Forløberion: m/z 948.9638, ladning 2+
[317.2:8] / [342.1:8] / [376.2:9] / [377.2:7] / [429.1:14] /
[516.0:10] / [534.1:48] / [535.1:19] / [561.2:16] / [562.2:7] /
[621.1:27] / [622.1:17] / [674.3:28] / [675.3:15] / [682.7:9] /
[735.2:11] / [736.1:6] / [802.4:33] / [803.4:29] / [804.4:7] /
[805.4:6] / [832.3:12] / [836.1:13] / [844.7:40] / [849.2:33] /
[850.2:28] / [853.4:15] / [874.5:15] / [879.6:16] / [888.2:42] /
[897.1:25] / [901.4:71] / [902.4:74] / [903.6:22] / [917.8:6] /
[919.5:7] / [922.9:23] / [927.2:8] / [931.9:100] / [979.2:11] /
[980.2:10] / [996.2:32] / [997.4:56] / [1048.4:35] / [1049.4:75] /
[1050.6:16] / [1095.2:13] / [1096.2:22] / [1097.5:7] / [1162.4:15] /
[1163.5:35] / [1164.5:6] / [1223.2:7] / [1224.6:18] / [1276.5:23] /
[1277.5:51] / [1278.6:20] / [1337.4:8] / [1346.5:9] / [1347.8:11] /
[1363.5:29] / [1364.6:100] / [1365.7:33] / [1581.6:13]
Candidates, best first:
* (+229.16)-SPFLQVFNNSPDESS (secure)
Calculated monoisotopic mass: 1895.9104 Da; Error: +1.4 ppm; Cleavages seen: 9 of 14; From protein: Protein transport protein Sec23B (SEC23B, Q15437); Residues: 589-603; Protein's organism: Homo sapiens; Peptide ends: one end was not made by the enzyme
Explained peaks: b6 901.4; y5 534.1; b7 1048.4; y8 849.2; b5 802.4; y9 996.2; b10 1363.5; b4 674.3; y6 621.1; b9 1276.5; y5 M+1 535.1; b3 561.2; b4 M+1 675.3; b8 1162.4; y10 1095.2; y9-NH3 979.2; y7 735.2; y5-H2O 516.0; b10-NH3 1346.5; b1 317.2; b3 M+1 562.2; y7 M+1 736.1

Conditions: Derived from Homo sapiens. Peptides were produced with trypsin as the protease. The fragmentation method was CID, and the measurements were made on Orbitrap Fusion Lumos. Low-resolution MS/MS; allow 0.5 m/z on fragment masses.